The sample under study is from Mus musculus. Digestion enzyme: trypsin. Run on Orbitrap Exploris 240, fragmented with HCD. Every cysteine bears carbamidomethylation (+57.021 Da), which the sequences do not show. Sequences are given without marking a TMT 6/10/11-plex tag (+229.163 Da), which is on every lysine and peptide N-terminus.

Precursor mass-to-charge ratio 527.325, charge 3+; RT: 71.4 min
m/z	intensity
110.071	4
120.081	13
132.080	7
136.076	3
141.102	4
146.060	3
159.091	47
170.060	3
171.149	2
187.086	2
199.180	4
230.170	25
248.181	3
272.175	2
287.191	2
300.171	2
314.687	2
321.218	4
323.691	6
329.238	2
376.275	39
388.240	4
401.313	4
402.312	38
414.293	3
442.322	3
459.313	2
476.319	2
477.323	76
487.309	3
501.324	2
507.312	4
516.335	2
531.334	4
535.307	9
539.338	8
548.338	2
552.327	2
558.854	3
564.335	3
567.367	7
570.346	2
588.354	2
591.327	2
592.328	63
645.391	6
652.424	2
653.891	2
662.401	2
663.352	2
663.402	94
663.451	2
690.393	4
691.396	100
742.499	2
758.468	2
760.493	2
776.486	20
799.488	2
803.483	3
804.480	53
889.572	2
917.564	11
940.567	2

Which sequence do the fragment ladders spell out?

The precursor m/z of 527.325 at charge 3+ translates to a neutral mass of 1578.953 Da.

Stepping through the y ions from the C-terminus, beginning from water plus a proton (19.018):
y1 376.275: +357.257 = K(+229.16)
y2 477.323: +101.048 = T
y3 663.402: +186.079 = W
y4 776.486: +113.084 = L/I
y5 889.572: +113.086 = L/I
Gap between the last y ion and the whole peptide (MH+): 690.39 = a stretch of undetermined residues

The b ladder begins at 1.007 (a proton) and is read from the N-terminus:
b1 287.191: +286.184 = G with the terminal +229.16
b2 388.240: +101.049 = T
b3 535.307: +147.067 = F
b4 592.328: +57.021 = G
b5 691.396: +99.068 = V
b6 804.480: +113.084 = L/I
b7 917.564: +113.084 = L/I
Beyond the last b ion, up to the whole peptide (MH+, less water): 644.39 = a stretch of undetermined residues

GTFGVLLWTK matches; calculated mass 1578.954 Da. The masses do not tell L from I, so that choice is not read from the ladders.

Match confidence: almost certain
Labelled peaks: immonium F = 120.081, immonium W = 159.091, cleaved tag = 230.170, int. LW-CO = 272.175, b1+ = 287.191, int. LW = 300.171, y3-NH3++ = 323.691, y1+ = 376.275, b2+ = 388.240, y2-H2O+ = 459.313, y2+ = 477.323, a3+ = 507.312, b3+ = 535.307, a4+ = 564.335, y8-NH3++ = 588.354, b4+ = 592.328, y3-H2O+ = 645.391, y3+ = 663.402, b5+ = 691.396, y4-H2O+ = 758.468, y4+ = 776.486, b6+ = 804.480, y5+ = 889.572, b7+ = 917.564